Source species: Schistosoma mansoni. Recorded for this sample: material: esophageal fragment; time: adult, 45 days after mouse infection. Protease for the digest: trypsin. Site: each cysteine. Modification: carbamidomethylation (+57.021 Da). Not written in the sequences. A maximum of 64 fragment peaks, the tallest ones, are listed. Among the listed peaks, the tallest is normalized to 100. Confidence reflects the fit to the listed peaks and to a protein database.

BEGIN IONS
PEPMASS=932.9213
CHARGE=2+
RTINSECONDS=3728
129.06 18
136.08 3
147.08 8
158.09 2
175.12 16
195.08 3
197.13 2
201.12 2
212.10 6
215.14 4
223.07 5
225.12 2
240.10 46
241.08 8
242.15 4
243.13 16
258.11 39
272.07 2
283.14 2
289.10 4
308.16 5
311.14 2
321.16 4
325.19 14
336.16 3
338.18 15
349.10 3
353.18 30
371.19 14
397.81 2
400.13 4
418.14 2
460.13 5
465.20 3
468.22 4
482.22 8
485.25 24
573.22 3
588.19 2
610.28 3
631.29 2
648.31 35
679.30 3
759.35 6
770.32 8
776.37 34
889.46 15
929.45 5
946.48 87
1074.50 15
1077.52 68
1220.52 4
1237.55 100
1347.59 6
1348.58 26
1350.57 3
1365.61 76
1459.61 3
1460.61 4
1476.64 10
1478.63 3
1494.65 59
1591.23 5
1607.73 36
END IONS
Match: EQLEQCMGLQYFYR
Assignment confidence: 99%
Other possibilities: none close
Calculated mass: 1863.8284 Da
Share of listed intensity explained: 87%
Cleavages seen: 12 of 13
Source protein: Spectrin alpha chain (A0A5K4F8H0)
Residues: 463-476
Protein's organism: Schistosoma mansoni
Fragment assignments: 1237.55 = y9 | 946.48 = y7 | 1365.61 = y10 | 1077.52 = y8 | 1494.65 = y11 | 240.10 = b2-18 | 258.11 = b2 | 1607.73 = y12 | 648.31 = y4 | 776.37 = y5 | 353.18 = b3-18 | 1348.58 = y10-17 | 485.25 = y3 | 243.13 = internal LE | 175.12 = y1 | 889.46 = y6 | 338.18 = y2 | 371.19 = b3 | 1476.64 = y11-18 | 482.22 = b4-18 | 241.08 = b2-17 | 770.32 = b6-18 | 759.35 = y5-17 | 929.45 = y7-17 | 289.10 = internal QC | 321.16 = y2-17 | 400.13 = internal EQC-18 | 1220.52 = y9-17 | 215.14 = internal LE-28 | 468.22 = y3-17 | 242.15 = internal QL | 349.10 = internal CMG | 610.28 = b5-18 | 136.08 = imm. Y | 631.29 = y4-17 | 311.14 = internal YF | 225.12 = internal LE-18 | 418.14 = internal EQC | 158.09 = y1-17 | 283.14 = internal YF-28